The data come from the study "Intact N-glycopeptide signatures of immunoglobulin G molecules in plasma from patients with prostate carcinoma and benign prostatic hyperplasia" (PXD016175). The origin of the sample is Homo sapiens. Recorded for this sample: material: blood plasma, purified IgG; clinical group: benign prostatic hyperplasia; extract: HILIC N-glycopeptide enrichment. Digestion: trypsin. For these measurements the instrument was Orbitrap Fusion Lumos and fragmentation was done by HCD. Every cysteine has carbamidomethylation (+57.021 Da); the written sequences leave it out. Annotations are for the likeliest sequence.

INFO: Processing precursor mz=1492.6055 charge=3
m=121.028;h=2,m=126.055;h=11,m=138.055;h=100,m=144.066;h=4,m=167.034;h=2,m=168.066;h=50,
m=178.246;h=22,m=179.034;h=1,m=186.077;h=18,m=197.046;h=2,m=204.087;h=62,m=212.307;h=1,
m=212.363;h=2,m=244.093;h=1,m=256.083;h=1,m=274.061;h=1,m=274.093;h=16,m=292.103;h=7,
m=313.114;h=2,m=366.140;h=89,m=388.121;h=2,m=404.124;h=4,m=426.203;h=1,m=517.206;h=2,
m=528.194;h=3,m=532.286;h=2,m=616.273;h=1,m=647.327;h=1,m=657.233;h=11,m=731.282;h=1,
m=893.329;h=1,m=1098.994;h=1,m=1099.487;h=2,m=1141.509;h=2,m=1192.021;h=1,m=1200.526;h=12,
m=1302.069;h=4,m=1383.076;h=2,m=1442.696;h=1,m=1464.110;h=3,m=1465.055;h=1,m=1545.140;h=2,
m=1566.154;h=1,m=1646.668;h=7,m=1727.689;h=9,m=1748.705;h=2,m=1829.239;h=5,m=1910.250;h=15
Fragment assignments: y4 532.286, b2 244.093, b3 404.124, b4 517.206, b5 616.273, ox HexNAc fragment 138.055, ox HexNAc fragment 144.066, ox HexNAc-2H2O 168.066, ox HexNAc-H2O 186.077, ox HexNAc 204.087, ox NeuAc-H2O 274.093, ox NeuAc 292.103, ox HexHexNAc 366.140, ox Hex2HexNAc 528.194, ox HexHexNAcNeuAc 657.233, Y0^2 1098.994, Y1^2 1200.526, Y2^2 1302.069, Y4^2 1464.110, Y5^2 1545.140, Y0^2+i 1099.487
Suggested sequence: DQCIVDDITYNVN[Glycan:HexNAc5Hex6NeuAc1]DTFHK
Reliability: fairly confident, 90%
Calculated mass: 4474.7886 Da; Mass error: +1.4 ppm; Matched intensity: 80%; Bonds covered: 5 of 17; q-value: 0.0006; Protein match: Fibronectin (FN1, P02751); Order not shown by the fragments: D1-Q2, D6-D14, T15-K18